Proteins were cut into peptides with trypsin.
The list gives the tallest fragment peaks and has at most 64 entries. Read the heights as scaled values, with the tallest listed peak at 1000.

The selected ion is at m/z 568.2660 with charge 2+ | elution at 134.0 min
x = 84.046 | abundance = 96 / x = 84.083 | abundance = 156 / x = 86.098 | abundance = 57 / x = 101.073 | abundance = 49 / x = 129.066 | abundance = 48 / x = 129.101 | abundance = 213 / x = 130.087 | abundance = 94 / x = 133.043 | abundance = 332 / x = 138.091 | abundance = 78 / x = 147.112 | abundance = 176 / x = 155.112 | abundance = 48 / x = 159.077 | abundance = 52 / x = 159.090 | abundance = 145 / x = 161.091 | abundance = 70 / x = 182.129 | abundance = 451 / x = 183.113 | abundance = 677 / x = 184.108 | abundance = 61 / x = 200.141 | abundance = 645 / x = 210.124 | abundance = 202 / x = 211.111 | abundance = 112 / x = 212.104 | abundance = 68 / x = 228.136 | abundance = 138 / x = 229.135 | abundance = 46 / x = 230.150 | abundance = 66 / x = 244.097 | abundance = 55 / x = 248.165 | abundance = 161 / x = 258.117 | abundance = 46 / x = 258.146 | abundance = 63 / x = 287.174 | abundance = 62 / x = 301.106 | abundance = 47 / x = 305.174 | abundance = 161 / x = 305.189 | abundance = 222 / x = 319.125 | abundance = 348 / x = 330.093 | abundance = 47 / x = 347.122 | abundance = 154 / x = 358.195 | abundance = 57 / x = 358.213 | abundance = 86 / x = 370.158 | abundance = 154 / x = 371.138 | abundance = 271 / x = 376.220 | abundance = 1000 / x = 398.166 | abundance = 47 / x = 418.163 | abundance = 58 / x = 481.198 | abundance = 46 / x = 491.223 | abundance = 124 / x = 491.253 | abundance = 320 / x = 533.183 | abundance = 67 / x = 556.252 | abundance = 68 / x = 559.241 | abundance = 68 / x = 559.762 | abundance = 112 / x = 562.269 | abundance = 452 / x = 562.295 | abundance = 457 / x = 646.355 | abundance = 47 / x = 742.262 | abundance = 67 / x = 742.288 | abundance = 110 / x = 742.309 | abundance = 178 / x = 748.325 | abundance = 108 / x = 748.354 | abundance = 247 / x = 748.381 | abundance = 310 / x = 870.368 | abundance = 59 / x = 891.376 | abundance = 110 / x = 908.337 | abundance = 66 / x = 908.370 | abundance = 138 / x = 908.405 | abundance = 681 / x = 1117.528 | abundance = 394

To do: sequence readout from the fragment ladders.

With a charge of 2+, the precursor at m/z 568.2660 amounts to 1134.517 Da as a neutral molecule.

Starting from water plus a proton (19.018), the y series reads from the C-terminus:
y1 147.112: +128.094 = K
y2 248.165: +101.053 = T
y3 305.189: +57.024 = G
y4 376.220: +71.031 = A
y5 491.253: +115.033 = D
y6 562.295: +71.042 = A
y8 908.405: +346.110 = tentatively C(+57.02) + W, order unknown
Delta (MH+ - last y): 227.12 = tentatively A + R, or L/I + N, or Q + V, order unknown

So far the sequence reads {227.12}{346.110}ADAGTK, with masses in place of the unread parts.

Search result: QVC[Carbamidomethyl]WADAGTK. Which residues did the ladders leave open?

227.12 Da is QV, whose residues add up to 227.127.
346.110 Da is C[Carbamidomethyl]W, whose residues add up to 346.110.
Whole peptide: calculated 1134.513 Da, measured 1134.517.

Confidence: firm
Explained peaks: imm Q-NH3 84.046 | imm K-NH3 84.083 | a_1 101.073 | internal-AG 129.066 | y_1-H2O 129.101 | y_1-NH3 130.087 | imm C(cam) 133.043 | y_1 147.112 | internal-GT 159.077 | imm W 159.090 | a_2 200.141 | b_2-H2O 210.124 | b_2-NH3 211.111 | b_2 228.136 | b_2+i 229.135 | y_2-H2O 230.150 | internal-DAG 244.097 | y_2 248.165 | y_3-H2O 287.174 | y_3 305.189 | internal-C[Carbamidomethyl]W-CO 319.125 | internal-C[Carbamidomethyl]W 347.122 | y_4-H2O 358.213 | b_3-H2O 370.158 | b_3-NH3 371.138 | y_4 376.220 | internal-C[Carbamidomethyl]WA 418.163 | y_5 491.253 | internal-C[Carbamidomethyl]WAD 533.183 | b_4-H2O 556.252 | precursor-H2O^2 559.241 | precursor-NH3^2 559.762 | y_6 562.295 | b_6-H2O 742.288 | y_7 748.354 | b_8-H2O 870.368 | y_8-NH3 891.376 | y_8 908.405